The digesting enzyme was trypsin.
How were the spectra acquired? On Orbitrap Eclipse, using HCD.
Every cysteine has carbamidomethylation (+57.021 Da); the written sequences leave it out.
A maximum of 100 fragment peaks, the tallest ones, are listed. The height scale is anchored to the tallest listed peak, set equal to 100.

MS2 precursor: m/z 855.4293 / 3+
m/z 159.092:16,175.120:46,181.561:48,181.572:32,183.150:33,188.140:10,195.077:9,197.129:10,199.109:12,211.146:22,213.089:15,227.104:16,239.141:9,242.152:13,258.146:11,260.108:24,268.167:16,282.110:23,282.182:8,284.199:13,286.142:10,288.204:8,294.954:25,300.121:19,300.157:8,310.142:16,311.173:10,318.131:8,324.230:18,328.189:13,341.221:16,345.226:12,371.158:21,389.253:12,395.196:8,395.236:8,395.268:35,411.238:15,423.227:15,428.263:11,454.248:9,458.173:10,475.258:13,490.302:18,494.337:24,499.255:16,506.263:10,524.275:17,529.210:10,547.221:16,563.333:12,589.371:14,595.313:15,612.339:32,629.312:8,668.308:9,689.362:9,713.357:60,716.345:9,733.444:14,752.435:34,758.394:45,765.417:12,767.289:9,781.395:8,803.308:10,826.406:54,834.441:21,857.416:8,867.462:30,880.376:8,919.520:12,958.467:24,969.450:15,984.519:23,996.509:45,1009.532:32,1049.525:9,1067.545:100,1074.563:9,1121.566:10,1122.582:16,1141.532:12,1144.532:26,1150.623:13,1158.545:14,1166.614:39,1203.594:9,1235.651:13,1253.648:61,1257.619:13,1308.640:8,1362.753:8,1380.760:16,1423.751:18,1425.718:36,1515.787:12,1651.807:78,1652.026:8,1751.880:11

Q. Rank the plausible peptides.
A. MQESAPPDITAK(ac)SVAEDYVTTLR, 0.99

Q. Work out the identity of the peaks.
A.
175.120 → y1
258.146 → int. SVA
260.108 → b2
288.204 → y2
300.157 → int. VAE
310.142 → int. PPD
389.253 → y3
423.227 → int. PPDI
458.173 → b4-H2O
490.302 → y4
524.275 → int. PPDIT
529.210 → b5-H2O
547.221 → b5
589.371 → y5
595.313 → int. PPDITA
752.435 → y6
867.462 → y7
969.450 → b9
996.509 → y8
1009.532 → y18^2+
1049.525 → y9-H2O
1067.545 → y9
1141.532 → b11
1166.614 → y10
1253.648 → y11
1423.751 → y12

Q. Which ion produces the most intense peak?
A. The signal at m/z 1067.545 corresponds to y9, namely the last 9 residues (AEDYVTTLR), charge 1+.

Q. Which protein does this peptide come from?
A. Cell morphogenesis protein PAG1 (TAO3, P40468), residues 129 to 151.

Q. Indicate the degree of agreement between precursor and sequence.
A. The deviation from the calculated m/z of 855.4231 is +7.2 ppm.

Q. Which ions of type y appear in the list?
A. y1, y2, y3, y4, y5, y6, y7, y8, y9, y10, y11, y12 and y18.